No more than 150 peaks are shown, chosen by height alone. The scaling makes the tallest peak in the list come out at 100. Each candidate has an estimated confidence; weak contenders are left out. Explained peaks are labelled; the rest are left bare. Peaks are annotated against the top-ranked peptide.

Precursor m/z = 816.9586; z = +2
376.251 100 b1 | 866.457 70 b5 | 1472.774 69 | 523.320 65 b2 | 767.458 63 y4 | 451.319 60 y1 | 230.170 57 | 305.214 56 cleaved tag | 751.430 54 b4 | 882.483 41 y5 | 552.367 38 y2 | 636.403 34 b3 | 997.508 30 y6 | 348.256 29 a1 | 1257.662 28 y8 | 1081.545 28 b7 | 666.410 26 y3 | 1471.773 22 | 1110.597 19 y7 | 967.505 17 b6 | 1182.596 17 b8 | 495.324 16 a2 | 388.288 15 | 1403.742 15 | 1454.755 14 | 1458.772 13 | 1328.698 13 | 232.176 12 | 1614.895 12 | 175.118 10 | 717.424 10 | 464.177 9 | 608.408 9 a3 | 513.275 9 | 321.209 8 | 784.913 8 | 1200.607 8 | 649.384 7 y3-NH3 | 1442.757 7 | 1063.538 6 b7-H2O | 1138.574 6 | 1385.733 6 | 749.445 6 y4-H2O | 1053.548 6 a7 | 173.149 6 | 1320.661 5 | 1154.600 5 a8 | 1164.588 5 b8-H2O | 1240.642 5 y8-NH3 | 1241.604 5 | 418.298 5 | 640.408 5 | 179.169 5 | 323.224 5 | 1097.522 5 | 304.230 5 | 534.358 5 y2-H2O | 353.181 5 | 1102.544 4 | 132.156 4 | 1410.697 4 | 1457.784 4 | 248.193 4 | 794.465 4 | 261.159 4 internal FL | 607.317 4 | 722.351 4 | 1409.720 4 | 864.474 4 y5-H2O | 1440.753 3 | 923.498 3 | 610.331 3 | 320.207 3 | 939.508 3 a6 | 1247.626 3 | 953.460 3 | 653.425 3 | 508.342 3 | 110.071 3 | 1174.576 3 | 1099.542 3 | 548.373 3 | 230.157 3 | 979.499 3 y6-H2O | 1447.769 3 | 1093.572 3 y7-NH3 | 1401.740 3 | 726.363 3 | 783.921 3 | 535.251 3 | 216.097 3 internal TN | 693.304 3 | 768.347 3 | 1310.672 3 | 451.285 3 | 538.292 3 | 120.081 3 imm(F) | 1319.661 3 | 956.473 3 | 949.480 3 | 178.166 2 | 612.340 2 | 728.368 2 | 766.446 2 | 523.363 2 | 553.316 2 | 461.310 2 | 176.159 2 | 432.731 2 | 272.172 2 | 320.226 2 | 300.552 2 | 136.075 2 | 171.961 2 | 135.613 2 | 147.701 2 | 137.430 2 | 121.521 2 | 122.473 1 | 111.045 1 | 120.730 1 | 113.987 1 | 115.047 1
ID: (tmtpro)-AFLDDTNTK(tmtpro)
Assignment confidence: 0.99
Lower-ranked matches: -
Monoisotopic mass: 1631.9016 Da
Intensity explained: 62%
Bonds covered: 8 of 8
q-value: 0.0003
Precursor neutral mass: 1631.903 Da

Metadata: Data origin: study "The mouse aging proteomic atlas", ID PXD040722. This sample is of Mus musculus origin. Recorded for this sample: strain: C57BL/6J; genotype: wild type; mixed in run: ages 6, 15, 24 and 30 months. The peptides result from digestion with trypsin. Spectrometer: Orbitrap Fusion Lumos.